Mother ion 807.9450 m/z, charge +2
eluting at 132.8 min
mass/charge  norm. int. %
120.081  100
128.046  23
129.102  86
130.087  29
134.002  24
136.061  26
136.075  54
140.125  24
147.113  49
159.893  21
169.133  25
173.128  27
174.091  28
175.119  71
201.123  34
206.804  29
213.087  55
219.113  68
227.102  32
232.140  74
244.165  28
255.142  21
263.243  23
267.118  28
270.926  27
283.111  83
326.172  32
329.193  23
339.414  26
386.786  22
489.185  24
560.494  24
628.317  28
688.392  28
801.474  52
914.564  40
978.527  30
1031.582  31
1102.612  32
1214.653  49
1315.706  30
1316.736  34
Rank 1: KGNTGENLLTLLEGR (0.99)
Formula: C68H119N21O24
Theoretical neutral mass: 1613.8737 Da
Precursor mass error: +1.1 ppm
Bonds covered: 7 of 14
Organism: Proteus mirabilis
Cleavage: one end was not made by the enzyme
Stretches of unproven order: K1-N3, G5-N7, T10-E13
Assignments: 175.119 = y1, 232.140 = y2, 688.392 = y6, 801.474 = y7, 914.564 = y8, 1214.653 = y11, 1315.706 = y12

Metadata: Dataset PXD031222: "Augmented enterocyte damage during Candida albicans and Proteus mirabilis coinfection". Organisms in this study: Candida albicans and Proteus mirabilis HI4320. Proteolysis: trypsin. MS instrument: Q Exactive HF.